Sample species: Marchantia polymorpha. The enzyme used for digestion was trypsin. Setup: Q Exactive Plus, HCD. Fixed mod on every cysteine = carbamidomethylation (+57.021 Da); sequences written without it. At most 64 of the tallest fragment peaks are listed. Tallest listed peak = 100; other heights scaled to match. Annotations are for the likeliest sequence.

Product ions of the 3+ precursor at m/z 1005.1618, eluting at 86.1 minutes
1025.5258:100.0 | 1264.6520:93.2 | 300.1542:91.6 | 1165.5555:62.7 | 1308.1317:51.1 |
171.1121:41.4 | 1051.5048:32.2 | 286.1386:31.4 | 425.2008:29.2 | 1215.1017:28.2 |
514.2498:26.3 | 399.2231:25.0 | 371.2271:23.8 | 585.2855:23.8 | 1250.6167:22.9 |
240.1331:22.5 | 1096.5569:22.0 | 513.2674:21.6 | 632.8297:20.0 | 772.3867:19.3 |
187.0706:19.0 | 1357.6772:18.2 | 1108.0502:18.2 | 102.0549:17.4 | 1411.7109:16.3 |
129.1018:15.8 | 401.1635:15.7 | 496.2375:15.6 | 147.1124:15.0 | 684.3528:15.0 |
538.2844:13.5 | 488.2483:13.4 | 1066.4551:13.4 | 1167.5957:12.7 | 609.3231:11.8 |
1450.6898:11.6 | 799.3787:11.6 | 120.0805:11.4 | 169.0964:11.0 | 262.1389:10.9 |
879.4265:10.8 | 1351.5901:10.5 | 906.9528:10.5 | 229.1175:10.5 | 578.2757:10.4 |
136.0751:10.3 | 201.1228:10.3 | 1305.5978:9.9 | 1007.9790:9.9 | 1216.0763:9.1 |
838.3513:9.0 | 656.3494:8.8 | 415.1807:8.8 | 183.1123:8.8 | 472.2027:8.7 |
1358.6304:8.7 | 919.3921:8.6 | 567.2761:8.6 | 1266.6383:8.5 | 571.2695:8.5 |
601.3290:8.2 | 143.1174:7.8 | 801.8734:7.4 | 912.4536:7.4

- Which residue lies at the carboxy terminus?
  Lysine, symbol K.

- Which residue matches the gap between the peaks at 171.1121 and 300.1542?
  A gap of 129.0421 fits glutamate (E), residue mass 129.0426.

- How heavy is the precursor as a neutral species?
  Neutral mass = 3 × (m/z − 1.00728) = 3012.464 Da.

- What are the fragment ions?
  147.1124 -> y1; 262.1389 -> y2; 425.2008 -> y3; 538.2844 -> y4; 609.3231 -> y5; 772.3867 -> y6; 1025.5258 -> y9; 513.2674 -> y9 2+; 1096.5569 -> y10; 1167.5957 -> y11; 1264.6520 -> y12; 632.8297 -> y12 2+; 1411.7109 -> y13; 906.9528 -> y17 2+; 1007.9790 -> y19 2+; 1051.5048 -> y20 2+; 1108.0502 -> y21 2+; 1165.5555 -> y22 2+; 1215.1017 -> y23 2+; 1250.6167 -> y24 2+; 1308.1317 -> y25 2+; 1450.6898 -> y28 2+; 171.1121 -> b2; 300.1542 -> b3; 399.2231 -> b4; 514.2498 -> b5; 585.2855 -> b6; 684.3528 -> b7; 799.3787 -> b8; 912.4536 -> b9; 801.8734 -> b16 2+; 129.1018 -> y1-H2O; 496.2375 -> b5-H2O; 567.2761 -> b6-H2O; 143.1174 -> a2; 371.2271 -> a4; 169.0964 -> internal-PA; 183.1123 -> internal-LS-H2O; 187.0706 -> internal-GE; 201.1228 -> internal-LS; 229.1175 -> internal-EV; 240.1331 -> internal-PAA; 286.1386 -> internal-GEV; 401.1635 -> internal-GEVD; 415.1807 -> internal-EVDA; 488.2483 -> internal-PGVYA; 601.3290 -> internal-PGVYAI; 102.0549 -> Imm-E; 120.0805 -> Imm-F; 136.0751 -> Imm-Y

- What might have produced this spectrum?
  1. LGEVDAVDLSSDGSKEFPAAPGVYAIYDK	99%

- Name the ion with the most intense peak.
  The signal at m/z 1025.5258 is annotated y9: the last 9 residues (PGVYAIYDK), charge 1+.

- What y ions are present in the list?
  y1, y2, y3, y4, y5, y6, y9, y10, y11, y12, y13, y17, y19, y20, y21, y22, y23, y24, y25 and y28.

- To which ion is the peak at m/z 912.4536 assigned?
  The ion b9 accounts for m/z 912.4536: the first 9 residues (LGEVDAVDL), charge 1+.